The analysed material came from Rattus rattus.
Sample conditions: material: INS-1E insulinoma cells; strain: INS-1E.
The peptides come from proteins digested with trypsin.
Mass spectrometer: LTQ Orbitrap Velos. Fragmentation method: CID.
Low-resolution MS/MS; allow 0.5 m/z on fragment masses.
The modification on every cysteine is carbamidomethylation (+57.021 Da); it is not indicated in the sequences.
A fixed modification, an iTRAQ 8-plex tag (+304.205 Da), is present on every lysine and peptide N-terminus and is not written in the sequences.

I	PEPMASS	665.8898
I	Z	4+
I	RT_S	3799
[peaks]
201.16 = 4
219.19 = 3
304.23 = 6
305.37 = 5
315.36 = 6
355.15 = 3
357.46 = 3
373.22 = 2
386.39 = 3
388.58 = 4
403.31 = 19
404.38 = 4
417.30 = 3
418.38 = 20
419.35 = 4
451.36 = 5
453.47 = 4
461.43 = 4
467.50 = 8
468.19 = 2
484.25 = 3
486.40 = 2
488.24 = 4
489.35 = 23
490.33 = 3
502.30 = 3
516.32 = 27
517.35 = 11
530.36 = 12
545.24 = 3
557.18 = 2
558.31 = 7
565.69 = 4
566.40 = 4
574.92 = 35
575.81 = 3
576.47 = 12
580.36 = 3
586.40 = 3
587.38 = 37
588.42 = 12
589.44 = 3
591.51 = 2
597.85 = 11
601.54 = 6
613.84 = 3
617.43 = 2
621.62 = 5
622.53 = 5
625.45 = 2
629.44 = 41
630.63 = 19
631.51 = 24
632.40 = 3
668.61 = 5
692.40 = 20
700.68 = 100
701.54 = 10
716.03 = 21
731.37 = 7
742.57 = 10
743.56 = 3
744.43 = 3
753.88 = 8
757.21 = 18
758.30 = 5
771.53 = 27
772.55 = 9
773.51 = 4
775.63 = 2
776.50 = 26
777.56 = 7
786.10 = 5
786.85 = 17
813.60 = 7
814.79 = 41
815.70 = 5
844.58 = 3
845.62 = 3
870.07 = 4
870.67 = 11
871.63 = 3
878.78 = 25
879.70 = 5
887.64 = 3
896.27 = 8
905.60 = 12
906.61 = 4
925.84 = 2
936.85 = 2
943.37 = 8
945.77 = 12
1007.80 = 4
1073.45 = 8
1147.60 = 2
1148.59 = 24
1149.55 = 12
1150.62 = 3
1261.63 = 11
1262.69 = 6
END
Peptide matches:
1. LASAEEQDLPKVLAAIVER (0.99)
Theoretical neutral mass: 2659.5370 Da | Intensity explained: 66% | Backbone bonds with an ion: 15 of 18 | Source protein: Phosphoacetylglucosamine mutase (Pgm3, A6I1U8) | Observed mass: 2659.530 Da | Order not shown by the fragments: P10-K11, L13-A14, E18-R19
Peak labels: y2 304.23, y3 403.31, y4 516.32, y5 587.38, y7 771.53, y8 870.67, y10 2+ 700.68, y11 2+ 757.21, y12 2+ 814.79, y13 2+ 878.78, y14 2+ 943.37, y15 2+ 1007.80, b1 418.38, b2 489.35, b3 576.47, b5 776.50, b6 905.60, b8 1148.59, b8 2+ 574.92, b9 1261.63, b9 2+ 631.51, b12 2+ 945.77, b15 2+ 1073.45, a2 461.43, y14 3+ or b4-H2O 629.44, y3 iso1 404.38, b1 iso1 419.35, b2 iso1 490.33, y4 iso1 517.35, y5 iso1 588.42, y7 iso1 772.55, b5 iso1 777.56, y8 iso1 871.63, b6 iso1 906.61, b8 iso1 1149.55, b9 iso1 1262.69